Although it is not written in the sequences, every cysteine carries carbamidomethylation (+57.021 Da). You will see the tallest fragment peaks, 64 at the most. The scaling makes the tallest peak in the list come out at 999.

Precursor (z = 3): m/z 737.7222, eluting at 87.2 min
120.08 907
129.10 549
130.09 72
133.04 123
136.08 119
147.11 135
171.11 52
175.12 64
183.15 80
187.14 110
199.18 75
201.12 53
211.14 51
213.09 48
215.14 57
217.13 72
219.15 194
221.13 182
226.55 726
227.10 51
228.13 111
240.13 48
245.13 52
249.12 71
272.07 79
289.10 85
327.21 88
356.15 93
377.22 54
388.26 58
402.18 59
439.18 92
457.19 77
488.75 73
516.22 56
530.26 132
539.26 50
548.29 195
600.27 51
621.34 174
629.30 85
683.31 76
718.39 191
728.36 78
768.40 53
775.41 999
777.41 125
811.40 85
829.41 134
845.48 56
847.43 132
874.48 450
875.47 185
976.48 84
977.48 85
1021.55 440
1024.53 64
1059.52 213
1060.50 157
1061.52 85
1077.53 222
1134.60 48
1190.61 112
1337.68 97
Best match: TFKPFPEETIFVGGLCQIK
ID confidence: 50%
Other possibilities: TFKPFPEETIFVGGLCQLK - 50%
These differ only by I and L, which have the same mass.
Precursor neutral mass: 2210.145 Da
Marked peaks for the leading candidate: immonium F (120.08) | y1-H2O+ (129.10) | y1-NH3+ (130.09) | immonium C(cam) (133.04) | y1+ (147.11) | internal GL (171.11) | internal TI-CO (187.14) | internal TI (215.14) | internal PF-CO (217.13) | a2+ (221.13) | internal PE (227.10) | internal GGL (228.13) | internal PF (245.13) | b2+ (249.12) | internal CQ (289.10) | internal VGGL (327.21) | internal PEE (356.15) | b3+ (377.22) | y3+ (388.26) | internal PEET (457.19) | b8++ (488.75) | b9-H2O++ (530.26) | b9++ (539.26) | y4+ (548.29) | internal PFPEE (600.27) | b5+ (621.34) | b6+ (718.39) | y7+ (775.41) | b7+ (847.43) | y8+ (874.48) | b8+ (976.48) | b8+ iso1 (977.48) | y9+ (1021.55) | b9-H2O+ (1059.52) | b9-NH3+ (1060.50) | b9+ (1077.53) | b10+ (1190.61) | b11+ (1337.68)

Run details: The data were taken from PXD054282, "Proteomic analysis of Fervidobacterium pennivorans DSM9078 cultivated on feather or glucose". In terms of species, the sample is from Fervidobacterium pennivorans DSM 9078. The sample: strain: DSM 9078; genome: CP003260. Digested with trypsin. The mass spectrometer used for acquisition was Orbitrap Exploris 480.